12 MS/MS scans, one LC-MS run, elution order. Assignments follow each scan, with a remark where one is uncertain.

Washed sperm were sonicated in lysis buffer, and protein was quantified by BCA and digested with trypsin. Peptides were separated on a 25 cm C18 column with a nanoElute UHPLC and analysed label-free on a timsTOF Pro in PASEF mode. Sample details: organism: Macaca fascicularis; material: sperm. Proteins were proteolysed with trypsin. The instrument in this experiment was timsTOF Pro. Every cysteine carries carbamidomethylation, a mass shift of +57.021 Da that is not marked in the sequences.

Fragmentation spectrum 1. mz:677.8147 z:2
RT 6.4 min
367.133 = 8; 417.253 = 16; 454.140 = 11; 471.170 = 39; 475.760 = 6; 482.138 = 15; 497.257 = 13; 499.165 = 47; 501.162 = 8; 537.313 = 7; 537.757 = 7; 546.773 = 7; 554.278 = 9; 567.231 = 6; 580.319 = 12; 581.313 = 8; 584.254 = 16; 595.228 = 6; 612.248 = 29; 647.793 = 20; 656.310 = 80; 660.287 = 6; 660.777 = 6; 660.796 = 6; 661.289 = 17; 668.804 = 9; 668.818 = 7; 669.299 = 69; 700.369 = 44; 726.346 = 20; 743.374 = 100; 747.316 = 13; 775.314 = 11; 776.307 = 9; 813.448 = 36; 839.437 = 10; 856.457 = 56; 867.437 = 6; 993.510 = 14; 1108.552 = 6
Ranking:
  CSNHIYYAK[Carbamyl]R: very likely, 85%
Fragment annotation: 417.253: y3+; 580.319: y4+; 743.374: y5+; 856.457: y6+; 993.510: y7+; 497.257: y7++; 554.278: y8++; 499.165: b4+; 612.248: b5+; 775.314: b6+; 726.346: y5-NH3+; 839.437: y6-NH3+; 482.138: b4-NH3+; 595.228: b5-NH3+; 471.170: a4+; 584.254: a5+; 747.316: a6+; 668.818: precursor-H2O++; 669.299: precursor-NH3++

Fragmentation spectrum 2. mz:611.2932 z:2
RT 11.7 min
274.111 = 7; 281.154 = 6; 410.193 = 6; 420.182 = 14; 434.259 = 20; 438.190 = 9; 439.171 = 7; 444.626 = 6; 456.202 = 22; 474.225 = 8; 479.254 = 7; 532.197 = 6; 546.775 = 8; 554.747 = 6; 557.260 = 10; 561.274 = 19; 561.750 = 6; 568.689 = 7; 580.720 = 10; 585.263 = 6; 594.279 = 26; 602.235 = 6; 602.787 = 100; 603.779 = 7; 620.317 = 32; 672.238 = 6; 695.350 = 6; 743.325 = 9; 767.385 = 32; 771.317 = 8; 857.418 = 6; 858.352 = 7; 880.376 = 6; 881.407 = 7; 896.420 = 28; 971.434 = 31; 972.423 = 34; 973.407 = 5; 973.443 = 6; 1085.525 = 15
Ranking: unknown

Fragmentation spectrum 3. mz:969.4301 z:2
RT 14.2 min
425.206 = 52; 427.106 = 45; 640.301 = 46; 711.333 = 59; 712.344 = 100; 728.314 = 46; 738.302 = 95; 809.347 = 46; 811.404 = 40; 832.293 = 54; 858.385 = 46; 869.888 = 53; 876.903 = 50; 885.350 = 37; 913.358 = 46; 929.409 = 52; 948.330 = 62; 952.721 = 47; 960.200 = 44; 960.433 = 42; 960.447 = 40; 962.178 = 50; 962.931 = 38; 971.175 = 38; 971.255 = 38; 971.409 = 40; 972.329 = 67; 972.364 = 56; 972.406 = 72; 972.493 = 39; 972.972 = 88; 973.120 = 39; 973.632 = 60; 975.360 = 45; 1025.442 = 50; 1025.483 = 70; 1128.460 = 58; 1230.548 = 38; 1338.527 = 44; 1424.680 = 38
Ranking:
  GEQAQDHFQSVASQSYR: likely, 65%
Fragment annotation: 425.206: y3+; 640.301: y5+; 711.333: y6+; 1025.483: y9+; 1424.680: y12+; 913.358: b8+; 1128.460: b10+; 960.433: precursor-H2O++

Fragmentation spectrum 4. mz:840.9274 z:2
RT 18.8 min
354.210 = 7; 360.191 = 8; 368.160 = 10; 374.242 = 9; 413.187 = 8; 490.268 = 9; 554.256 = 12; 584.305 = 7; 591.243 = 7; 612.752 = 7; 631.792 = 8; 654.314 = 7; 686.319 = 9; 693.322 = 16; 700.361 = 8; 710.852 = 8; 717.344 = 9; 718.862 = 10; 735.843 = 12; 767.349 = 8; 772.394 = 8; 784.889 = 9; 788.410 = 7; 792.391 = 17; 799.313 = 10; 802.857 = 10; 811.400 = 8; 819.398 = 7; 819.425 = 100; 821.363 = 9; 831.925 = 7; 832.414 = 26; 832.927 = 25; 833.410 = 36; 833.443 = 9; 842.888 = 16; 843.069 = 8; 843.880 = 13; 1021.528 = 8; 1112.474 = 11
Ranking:
  HVGDLGNVTAGK[Carbamyl]DGVAK: long shot, 20%
  HVGDLGNVTAGKDGVAK[Carbamyl]: long shot, 15%
Localization is not certain.
Fragment annotation (best match): 374.242: y4+; 788.410: y8+; 772.394: y16++; 693.322: b7+; 792.391: b8+; 654.314: b13++; 700.361: y7-NH3+; 831.925: precursor-H2O++; 832.414: precursor-NH3++

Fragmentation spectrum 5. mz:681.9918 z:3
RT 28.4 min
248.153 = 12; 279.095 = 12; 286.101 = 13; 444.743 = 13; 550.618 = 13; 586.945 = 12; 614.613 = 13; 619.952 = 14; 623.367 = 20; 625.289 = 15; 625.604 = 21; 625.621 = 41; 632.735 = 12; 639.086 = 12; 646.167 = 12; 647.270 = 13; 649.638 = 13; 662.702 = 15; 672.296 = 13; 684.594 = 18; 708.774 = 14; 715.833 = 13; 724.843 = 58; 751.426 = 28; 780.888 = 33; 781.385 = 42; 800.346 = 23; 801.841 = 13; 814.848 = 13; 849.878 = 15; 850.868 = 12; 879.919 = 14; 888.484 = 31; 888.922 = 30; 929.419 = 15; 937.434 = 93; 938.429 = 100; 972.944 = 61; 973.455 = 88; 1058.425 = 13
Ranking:
  VAD[Dehydrated]SELACEQAHQYLVTK: long shot, 15%
  VADS[Dehydrated]ELACEQAHQYLVTK: long shot, 10%
  VADSE[Dehydrated]LACEQAHQYLVTK: long shot, 10%
Localization is not certain.
Fragment annotation (best match): 248.153: y2+; 623.367: y5+; 751.426: y6+; 888.484: y7+; 444.743: y7++; 780.888: y13++; 888.922: y15++; 937.434: y16++; 625.289: y16+++; 972.944: y17++; 647.270: b12++; 715.833: y12-NH3++; 879.919: y15-H2O++; 781.385: y13++ 13C

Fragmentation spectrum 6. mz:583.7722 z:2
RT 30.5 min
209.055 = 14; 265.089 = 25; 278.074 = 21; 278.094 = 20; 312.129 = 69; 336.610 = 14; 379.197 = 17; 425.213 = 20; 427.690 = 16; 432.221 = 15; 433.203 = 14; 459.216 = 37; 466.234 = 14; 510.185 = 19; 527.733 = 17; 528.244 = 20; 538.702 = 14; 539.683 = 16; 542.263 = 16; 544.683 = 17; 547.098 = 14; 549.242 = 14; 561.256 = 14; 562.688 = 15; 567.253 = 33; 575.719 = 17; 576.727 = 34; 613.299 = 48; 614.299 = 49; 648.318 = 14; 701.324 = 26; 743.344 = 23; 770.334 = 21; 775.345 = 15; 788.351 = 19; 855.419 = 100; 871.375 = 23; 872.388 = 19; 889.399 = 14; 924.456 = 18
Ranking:
  NQS[Dehydrated]LEFSTMK: very likely, 85%
Fragment annotation: 379.197: y3+; 466.234: y4+; 613.299: y5+; 855.419: y7+; 924.456: y8+; 312.129: b3+; 425.213: b4+; 701.324: b6+; 788.351: b7+; 889.399: b8+; 770.334: b7-H2O+; 872.388: b8-NH3+

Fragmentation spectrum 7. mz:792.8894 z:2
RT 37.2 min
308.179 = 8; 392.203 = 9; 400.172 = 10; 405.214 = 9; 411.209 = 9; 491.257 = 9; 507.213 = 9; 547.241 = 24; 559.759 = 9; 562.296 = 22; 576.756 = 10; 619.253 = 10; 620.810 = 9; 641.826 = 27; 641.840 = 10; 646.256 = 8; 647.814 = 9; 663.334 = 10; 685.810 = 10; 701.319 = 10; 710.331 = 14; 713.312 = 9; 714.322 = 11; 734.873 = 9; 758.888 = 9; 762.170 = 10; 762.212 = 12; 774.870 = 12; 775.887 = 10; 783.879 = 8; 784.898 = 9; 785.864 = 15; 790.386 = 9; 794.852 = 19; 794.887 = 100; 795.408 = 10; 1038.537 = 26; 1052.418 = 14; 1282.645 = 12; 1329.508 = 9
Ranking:
  SSQPFPELHCAALK: toss-up, 60%
Fragment annotation: 562.296: y5+; 1038.537: y9+; 1282.645: y11+; 641.840: y11++; 400.172: b4+; 547.241: b5+; 795.408: y7-NH3+; 619.253: b11-NH3++; 783.879: precursor-H2O++

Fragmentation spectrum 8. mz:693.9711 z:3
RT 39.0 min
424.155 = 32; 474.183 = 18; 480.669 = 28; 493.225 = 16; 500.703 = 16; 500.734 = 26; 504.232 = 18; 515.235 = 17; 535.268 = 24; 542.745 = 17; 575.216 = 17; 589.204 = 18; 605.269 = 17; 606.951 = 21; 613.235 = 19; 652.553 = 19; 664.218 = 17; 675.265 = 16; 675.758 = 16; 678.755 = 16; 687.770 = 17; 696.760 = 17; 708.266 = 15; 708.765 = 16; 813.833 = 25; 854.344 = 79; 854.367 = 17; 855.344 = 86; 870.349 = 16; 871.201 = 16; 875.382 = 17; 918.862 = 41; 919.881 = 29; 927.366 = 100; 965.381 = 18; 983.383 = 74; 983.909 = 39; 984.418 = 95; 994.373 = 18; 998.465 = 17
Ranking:
  ILNN[Deamidated]GHSFNVEFDDSQDK: likely, 70%
  ILNNGHSFN[Deamidated]VEFDDSQDK: long shot, 15%
Localization is not certain.
Fragment annotation (best match): 854.344: y7+; 983.383: y8+; 870.349: y15++; 927.366: y16++; 983.909: y17++; 998.465: b9+; 575.216: y5-NH3+; 965.381: y8-H2O+; 918.862: y16-NH3++; 605.269: b11-NH3++; 424.155: int NN[Deamidated]GH; 855.344: y7+ 13C

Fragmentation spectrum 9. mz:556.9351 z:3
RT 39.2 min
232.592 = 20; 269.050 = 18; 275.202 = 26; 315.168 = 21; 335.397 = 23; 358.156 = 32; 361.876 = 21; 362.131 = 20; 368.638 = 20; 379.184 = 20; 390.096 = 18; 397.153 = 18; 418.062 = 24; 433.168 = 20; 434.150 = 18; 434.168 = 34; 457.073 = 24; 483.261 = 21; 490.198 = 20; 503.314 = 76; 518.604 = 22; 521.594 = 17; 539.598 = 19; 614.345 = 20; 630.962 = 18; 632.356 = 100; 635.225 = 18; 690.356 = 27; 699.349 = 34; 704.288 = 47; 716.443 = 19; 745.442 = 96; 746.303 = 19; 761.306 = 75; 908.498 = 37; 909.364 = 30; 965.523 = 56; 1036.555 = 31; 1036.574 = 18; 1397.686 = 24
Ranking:
  SDPT[Dehydrated]SYAGYIEDLKK: long shot, 15%
  S[Dehydrated]DPTSYAGYIEDLKK: long shot, 10%
  SDPTS[Dehydrated]YAGYIEDLKK: long shot, 10%
  SD[Dehydrated]PTSYAGYIEDLKK: long shot, 10%
Localization is not certain.
Fragment annotation (best match): 275.202: y2+; 503.314: y4+; 632.356: y5+; 745.442: y6+; 908.498: y7+; 965.523: y8+; 483.261: y8++; 1036.574: y9+; 704.288: b7+; 761.306: b8+; 614.345: y5-H2O+; 358.156: int IED

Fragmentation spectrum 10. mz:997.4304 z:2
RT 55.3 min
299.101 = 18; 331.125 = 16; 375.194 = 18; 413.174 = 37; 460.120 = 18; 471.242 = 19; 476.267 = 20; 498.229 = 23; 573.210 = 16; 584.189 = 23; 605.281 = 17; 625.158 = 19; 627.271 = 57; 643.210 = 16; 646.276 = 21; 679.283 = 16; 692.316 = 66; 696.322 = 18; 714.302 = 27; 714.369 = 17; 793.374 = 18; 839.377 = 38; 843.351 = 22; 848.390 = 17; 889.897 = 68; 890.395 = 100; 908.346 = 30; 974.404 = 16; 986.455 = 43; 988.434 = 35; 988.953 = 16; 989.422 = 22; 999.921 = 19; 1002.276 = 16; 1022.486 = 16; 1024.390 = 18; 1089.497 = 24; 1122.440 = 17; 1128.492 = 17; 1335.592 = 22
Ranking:
  VDPWESEQ[Deamidated]TQWMETVK: long shot, 35%
  VDPWESEQTQWMETVK with an M+1 precursor: long shot, 30%
Fragment annotation (best match): 476.267: y4+; 1022.486: y8+; 890.395: y14++; 498.229: b4+; 627.271: b5+; 714.302: b6+; 843.351: b7+; 988.434: precursor-H2O++

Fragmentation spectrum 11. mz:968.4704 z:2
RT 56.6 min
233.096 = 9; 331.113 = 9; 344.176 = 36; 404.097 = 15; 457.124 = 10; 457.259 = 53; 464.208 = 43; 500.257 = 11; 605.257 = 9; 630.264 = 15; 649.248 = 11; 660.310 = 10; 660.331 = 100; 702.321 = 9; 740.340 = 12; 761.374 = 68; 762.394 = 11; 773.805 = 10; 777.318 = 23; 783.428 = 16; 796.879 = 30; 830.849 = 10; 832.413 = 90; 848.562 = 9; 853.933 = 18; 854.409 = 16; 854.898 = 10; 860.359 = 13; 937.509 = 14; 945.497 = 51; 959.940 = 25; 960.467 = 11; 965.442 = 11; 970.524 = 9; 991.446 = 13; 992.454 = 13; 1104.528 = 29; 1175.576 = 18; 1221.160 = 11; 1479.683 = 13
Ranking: none found

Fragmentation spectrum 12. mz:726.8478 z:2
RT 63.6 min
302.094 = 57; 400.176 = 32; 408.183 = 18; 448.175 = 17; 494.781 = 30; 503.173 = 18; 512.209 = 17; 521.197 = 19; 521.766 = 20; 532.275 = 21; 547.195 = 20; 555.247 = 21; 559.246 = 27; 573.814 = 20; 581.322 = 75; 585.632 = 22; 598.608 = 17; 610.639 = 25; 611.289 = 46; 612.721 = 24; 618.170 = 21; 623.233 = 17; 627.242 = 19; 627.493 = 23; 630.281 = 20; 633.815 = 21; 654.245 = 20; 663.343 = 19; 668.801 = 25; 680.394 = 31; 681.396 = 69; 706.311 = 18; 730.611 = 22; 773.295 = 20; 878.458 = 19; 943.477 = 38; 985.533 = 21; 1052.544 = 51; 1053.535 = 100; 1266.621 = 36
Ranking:
  DADVQN[Ammonia-loss]FVSFISK: toss-up, 45%
  DADVQ[Ammonia-loss]NFVSFISK: long shot, 30%
Localization is not certain.
Fragment annotation (best match): 581.322: y5+; 680.394: y6+; 1052.544: y9+; 1266.621: y11+; 633.815: y11++; 302.094: b3+; 773.295: b7+